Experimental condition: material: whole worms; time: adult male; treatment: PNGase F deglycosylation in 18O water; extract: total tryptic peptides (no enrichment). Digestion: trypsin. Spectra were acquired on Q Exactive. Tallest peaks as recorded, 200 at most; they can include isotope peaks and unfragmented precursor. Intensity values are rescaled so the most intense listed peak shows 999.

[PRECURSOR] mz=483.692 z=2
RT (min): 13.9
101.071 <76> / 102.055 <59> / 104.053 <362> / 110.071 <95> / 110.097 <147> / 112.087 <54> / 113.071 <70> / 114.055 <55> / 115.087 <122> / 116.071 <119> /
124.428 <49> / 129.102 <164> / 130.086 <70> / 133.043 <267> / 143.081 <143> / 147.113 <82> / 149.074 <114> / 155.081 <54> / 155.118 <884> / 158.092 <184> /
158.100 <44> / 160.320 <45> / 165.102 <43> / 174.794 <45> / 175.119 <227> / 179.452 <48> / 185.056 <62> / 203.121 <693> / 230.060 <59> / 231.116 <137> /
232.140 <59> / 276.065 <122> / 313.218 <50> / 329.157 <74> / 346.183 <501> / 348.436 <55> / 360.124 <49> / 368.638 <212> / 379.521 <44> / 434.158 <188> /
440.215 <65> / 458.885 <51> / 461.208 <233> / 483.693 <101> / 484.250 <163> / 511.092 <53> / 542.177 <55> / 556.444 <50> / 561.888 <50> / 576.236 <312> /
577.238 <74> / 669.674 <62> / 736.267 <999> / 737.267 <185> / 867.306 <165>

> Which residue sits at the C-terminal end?
It is arginine (R).

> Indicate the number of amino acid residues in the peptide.
8 residues.

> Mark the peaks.
175.119 y_1, 232.140 y_2, 346.183 y_3, 461.208 y_4, 576.236 y_5, 736.267 y_6, 368.638 y_6++, 867.306 y_7, 434.158 y_7++, 231.116 b_2, 158.092 y_1-NH3, 329.157 y_3-NH3, 360.124 y_6-NH3++, 203.121 a_2, 483.693 parent++, 276.065 internal-C(cam)D, 104.053 immonium M, 112.087 immonium R-NH3, 133.043 immonium C(cam), 577.238 y_5 isotope, 737.267 y_6 isotope

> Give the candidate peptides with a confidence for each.
VMC(cam)DDNGR
Conf.: almost certain

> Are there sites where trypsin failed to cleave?
The peptide contains none.

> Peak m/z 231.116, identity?
What appears at m/z 231.116 is b_2, namely the first 2 residues (VM), charge 1+.

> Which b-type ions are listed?
b2.